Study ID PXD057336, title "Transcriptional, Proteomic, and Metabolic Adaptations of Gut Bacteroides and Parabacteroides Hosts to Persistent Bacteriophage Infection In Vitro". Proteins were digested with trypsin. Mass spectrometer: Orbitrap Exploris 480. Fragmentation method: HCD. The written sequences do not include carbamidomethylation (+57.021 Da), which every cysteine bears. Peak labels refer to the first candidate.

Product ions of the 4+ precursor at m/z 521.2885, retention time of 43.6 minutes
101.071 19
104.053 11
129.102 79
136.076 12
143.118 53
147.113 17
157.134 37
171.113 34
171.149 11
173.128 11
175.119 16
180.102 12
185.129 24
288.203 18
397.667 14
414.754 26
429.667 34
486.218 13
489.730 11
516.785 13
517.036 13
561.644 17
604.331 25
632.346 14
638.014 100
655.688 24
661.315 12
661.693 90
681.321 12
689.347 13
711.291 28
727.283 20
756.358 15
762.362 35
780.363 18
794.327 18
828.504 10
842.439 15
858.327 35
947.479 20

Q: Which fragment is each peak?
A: 638.014 y16+++ | 661.693 y17+++ | 143.118 a2 | 762.362 y6 | 171.113 b2 | 604.331 y15+++ | 947.479 y8 | 101.071 imm. Q | 288.203 y2 | 561.644 y14+++ | 175.119 y1 | 517.036 prec-NH3++++ | 516.785 prec-H2O++++ | 661.315 y5

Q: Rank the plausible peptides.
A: VATQQRPILQGKTDEELR (very high)

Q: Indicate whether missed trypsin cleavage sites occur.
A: 1 (after K12).

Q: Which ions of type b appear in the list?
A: b2.